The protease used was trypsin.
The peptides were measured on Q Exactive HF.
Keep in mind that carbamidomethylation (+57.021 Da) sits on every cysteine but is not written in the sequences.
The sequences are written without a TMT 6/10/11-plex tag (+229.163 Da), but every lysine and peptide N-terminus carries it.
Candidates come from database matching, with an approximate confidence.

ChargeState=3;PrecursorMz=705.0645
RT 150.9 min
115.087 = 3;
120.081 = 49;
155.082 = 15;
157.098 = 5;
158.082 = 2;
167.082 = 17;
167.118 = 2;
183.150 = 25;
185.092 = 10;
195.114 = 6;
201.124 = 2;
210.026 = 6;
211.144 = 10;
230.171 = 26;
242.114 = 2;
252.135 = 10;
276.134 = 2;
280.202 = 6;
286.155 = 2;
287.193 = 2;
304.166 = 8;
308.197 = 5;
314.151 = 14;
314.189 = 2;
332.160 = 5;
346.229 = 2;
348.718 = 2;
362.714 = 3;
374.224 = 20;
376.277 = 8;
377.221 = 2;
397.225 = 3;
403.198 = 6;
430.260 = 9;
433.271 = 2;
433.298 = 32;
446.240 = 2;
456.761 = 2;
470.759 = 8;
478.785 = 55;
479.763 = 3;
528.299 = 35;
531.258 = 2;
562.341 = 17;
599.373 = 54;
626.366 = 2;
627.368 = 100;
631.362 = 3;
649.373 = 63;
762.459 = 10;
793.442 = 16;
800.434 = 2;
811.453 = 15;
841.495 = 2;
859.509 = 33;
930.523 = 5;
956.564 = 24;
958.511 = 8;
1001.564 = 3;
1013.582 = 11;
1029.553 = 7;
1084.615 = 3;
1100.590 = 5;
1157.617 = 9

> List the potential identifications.
GSPGVPSFAAGPPISEGK (confidence 0.99)

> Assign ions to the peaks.
120.08 = imm. F, 155.08 = PG internal, 157.10 = GV internal, 167.08 = SP-H2O internal, 167.12 = PP-CO internal, 183.15 = PI-CO internal, 185.09 = SP internal, 195.11 = PP internal, 201.12 = IS internal, 211.14 = PI internal, 230.17 = cleaved tag, 242.11 = SPG internal, 252.14 = GPP internal, 287.19 = b1+, 308.20 = PPI internal, 314.15 = PSF-H2O internal, 332.16 = PSF internal, 346.23 = a2+, 374.22 = b2+, 376.28 = y1+, 403.20 = PSFA internal, 430.26 = y6++, 433.30 = y2+, 478.79 = y7++, 528.30 = b4+, 531.26 = PSFAAG internal, 562.34 = y3+, 599.37 = a5+, 627.37 = b5+, 631.36 = y4-H2O+, 649.37 = y4+, 762.46 = y5+, 793.44 = y14++, 811.45 = b7+, 841.50 = y6-H2O+, 859.51 = y6+, 956.56 = y7+, 1001.56 = a9+, 1013.58 = y8+, 1029.55 = b9+, 1084.62 = y9+, 1100.59 = b10+, 1157.62 = b11+

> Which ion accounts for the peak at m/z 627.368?
The signal at m/z 627.368 is annotated b5+: the first 5 residues (GSPGV), charge 1+.

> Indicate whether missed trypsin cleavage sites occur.
Missed sites: 0.